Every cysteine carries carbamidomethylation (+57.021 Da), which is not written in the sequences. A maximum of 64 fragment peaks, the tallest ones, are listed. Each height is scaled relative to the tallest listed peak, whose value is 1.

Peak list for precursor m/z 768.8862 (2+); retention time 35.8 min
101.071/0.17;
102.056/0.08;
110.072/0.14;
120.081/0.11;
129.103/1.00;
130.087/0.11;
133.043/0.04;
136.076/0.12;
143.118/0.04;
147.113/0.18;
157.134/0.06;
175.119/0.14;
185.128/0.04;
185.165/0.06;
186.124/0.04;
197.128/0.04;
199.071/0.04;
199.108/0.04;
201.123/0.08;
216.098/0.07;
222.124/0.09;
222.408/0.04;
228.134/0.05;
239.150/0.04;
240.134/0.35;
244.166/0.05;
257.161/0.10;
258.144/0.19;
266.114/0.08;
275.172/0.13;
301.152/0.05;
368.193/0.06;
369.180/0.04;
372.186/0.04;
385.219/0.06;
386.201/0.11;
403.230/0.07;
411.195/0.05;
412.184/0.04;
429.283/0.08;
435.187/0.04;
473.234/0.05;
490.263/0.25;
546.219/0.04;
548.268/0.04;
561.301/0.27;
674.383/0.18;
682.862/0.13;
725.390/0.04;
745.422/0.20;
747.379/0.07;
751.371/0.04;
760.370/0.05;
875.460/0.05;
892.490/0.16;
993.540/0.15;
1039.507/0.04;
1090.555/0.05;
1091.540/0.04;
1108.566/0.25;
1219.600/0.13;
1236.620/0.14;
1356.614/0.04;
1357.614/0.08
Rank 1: [+43.0058]-EKQDTFALASQQK
P(correct): 0.99
Modifications: carbamylation on the N-terminus
Calculated mass: 1535.7580 Da
Explained intensity: 70%
Cleavages seen: 12 of 12
Protein match: 3-ketoacyl-CoA thiolase, peroxisomal (ACAA1, P09110)
Residues: 197-209
Species: Homo sapiens
Assigned peaks: y1-H2O at 129.103, y5 at 561.301, y4 at 490.263, y10 at 1108.566, y7 at 745.422, y2-NH3 at 258.144, y1 at 147.113, y6 at 674.383, immonium Q at 101.071, y8 at 892.490, y9 at 993.540, y11 at 1236.620, y11-NH3 at 1219.600, y12^2+ at 682.862, y2 at 275.172, y3-NH3 at 386.201, immonium F at 120.081, y1-NH3 at 130.087, y2-H2O at 257.161, immonium E at 102.056, internal SQ at 216.098, y3 at 403.230, y3-H2O at 385.219, internal AL-CO at 157.134, b2 at 301.152, parent-NH3^2+ at 760.370, b3-H2O at 411.195, y10-H2O at 1090.555, y4-NH3 at 473.234, y8-NH3 at 875.460, y10-NH3 at 1091.540, internal AL at 185.128, internal DTFA at 435.187, b3-NH3 at 412.184, internal KQD at 372.186

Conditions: The sample is from Homo sapiens. Proteins were subjected to digestion with trypsin. Fragmentation used: HCD.